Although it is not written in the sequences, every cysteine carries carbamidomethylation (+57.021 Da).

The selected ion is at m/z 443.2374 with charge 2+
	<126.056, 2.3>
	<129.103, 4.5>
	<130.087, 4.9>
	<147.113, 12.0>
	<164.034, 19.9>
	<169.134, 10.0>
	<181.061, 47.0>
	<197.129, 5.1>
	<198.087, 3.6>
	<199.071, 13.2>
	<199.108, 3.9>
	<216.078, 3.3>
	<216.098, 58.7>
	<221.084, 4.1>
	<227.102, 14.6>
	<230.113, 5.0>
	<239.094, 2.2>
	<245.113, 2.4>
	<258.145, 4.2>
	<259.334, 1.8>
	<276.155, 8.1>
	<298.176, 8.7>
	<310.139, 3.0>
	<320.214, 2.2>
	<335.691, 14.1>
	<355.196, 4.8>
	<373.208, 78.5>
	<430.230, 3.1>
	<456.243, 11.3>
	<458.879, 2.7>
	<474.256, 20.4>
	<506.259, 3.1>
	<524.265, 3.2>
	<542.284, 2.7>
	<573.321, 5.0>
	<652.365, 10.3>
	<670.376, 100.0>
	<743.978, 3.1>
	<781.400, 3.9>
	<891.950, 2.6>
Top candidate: SQPVTPEK
Match confidence: 99%
PTMs: none | Molecular formula: C38H64N10O14 | Theoretical neutral mass: 884.4603 Da | Bonds covered: 6 of 7 | Protein: Telomeric repeat-binding factor 1 (TERF1, P54274) | Location: 367-374 | Species: Homo sapiens
Ions assigned: y1 +K (147.11) | y2 +E (276.16) | y3 +P (373.21) | y4 +T (474.26) | y5 +V (573.32) | y6 +P (670.38) | y6^2 (335.69) | b2 +SQ (216.10) | y1-H2O (129.10) | y1-NH3 (130.09) | y2-H2O (258.15) | y3-H2O (355.20) | y4-H2O (456.24) | y6-H2O (652.37) | b2-H2O (198.09) | b2-NH3 (199.07) | internal PV-CO (169.13) | internal PV (197.13) | internal TP (199.11) | internal PE (227.10) | internal PVT (298.18)

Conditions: The sample originates from Homo sapiens. Proteins were proteolysed with trypsin. Fragmentation = HCD.